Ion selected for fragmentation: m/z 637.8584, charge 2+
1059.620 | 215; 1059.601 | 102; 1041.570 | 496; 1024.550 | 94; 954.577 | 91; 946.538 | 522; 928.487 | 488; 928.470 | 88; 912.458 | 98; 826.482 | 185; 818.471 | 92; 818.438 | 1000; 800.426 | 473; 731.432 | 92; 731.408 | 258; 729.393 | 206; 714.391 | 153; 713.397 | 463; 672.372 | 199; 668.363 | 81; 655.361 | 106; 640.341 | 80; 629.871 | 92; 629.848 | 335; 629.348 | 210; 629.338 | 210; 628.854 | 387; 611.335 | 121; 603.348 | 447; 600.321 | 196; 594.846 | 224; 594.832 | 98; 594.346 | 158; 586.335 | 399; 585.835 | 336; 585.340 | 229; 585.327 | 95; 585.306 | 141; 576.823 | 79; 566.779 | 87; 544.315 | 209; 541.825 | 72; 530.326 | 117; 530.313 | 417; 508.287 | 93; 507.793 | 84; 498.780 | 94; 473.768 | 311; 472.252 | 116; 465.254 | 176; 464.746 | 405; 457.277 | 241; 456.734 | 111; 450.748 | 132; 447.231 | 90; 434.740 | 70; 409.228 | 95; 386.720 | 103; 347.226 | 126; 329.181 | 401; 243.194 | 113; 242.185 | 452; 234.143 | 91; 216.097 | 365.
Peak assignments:
y2 +KS: 234.143
y3 +L: 347.226
y6 +GAQ: 603.348
y7 +Q: 731.408
y8 +S: 818.438
y9 +K: 946.538
y9^2: 473.768
y10 +L: 1059.620
y10^2: 530.313
y11^2 +Q: 594.346
b2 +SQ: 216.097
b3 +L: 329.181
b4 +K: 457.277
b5 +S: 544.315
b6 +Q: 672.372
b7 +G: 729.393
b8 +A: 800.426
b9 +Q: 928.487
b9^2: 464.746
b10 +L: 1041.570
b11^2 +K: 585.340
y7-H2O: 713.397
y7-NH3: 714.391
y9-NH3^2: 465.254
y11-NH3^2: 585.835
b10-NH3: 1024.550
b11-NH3^2: 576.823
parent-H2O^2: 628.854
parent-NH3^2: 629.348
internal LK: 242.185
y11-NH3^2 M+1: 586.335
y11^2 M+1: 594.846
Candidates:
1) SQLKSQGAQLKS (99%)
Molecular formula: C53H95N17O19 | Monoisotopic mass: 1273.6990 Da | Precursor error: +2.5 ppm | Matched intensity: 74% | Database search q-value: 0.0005 | Observed mass: 1273.702 Da

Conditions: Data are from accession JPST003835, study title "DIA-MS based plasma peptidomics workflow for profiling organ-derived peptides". The sample was obtained from Mus musculus. The sample: material: muscle; extract: endogenous peptide extract. Data were acquired on peptides that had not been treated with a protease. The instrument was timsTOF HT.